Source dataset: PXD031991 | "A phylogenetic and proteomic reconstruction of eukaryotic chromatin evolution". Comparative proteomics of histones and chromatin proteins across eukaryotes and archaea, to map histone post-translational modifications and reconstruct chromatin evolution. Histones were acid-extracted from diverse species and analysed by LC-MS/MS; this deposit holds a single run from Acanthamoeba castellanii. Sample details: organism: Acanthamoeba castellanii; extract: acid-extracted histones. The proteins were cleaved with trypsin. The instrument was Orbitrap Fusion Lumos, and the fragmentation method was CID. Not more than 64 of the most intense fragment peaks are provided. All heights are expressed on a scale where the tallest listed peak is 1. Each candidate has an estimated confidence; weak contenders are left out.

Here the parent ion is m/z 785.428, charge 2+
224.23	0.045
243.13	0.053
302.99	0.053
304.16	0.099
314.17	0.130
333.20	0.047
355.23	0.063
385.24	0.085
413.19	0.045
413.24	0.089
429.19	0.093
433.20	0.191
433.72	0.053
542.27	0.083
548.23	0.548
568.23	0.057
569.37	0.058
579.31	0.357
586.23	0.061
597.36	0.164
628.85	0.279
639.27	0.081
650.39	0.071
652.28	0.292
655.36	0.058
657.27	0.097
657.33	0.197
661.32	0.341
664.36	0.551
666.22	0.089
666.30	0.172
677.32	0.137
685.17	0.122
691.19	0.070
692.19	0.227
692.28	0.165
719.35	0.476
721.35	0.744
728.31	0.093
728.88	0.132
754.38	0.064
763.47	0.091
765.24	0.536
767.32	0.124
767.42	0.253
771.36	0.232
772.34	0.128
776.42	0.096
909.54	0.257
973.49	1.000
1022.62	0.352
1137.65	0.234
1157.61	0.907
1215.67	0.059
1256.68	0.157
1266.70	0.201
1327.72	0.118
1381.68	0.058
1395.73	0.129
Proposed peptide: LEAVK(+56.03)K(+56.03)QIDEER
Estimated probability: 90%
Modifications: propionylation on K5 and propionylation on K6
Elemental formula: C68H116N18O24
Calculated mass: 1568.8410 Da
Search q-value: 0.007
Explained peaks: b2+ (243.13); y2+ (304.16); b3+ (314.17); int. AVK(+56.03) (355.23); a4+ (385.24); b4+ (413.24); y3+ (433.20); y4+ (548.23); a5+ (569.37); y8++ (579.31); b5+ (597.36); y9++ (628.85); y10-H2O++ (655.36); y5+ (661.32); y10++ (664.36); y11++ (728.88); b6-H2O+ (763.47); y6-H2O+ (771.36); y6-NH3+ (772.34); parent-H2O++ (776.42); b7+ (909.54); y7+ (973.49); b8+ (1022.62); b9+ (1137.65); y8+ (1157.61); y9+ (1256.68); b10+ (1266.70); y10+ (1327.72); b11+ (1395.73)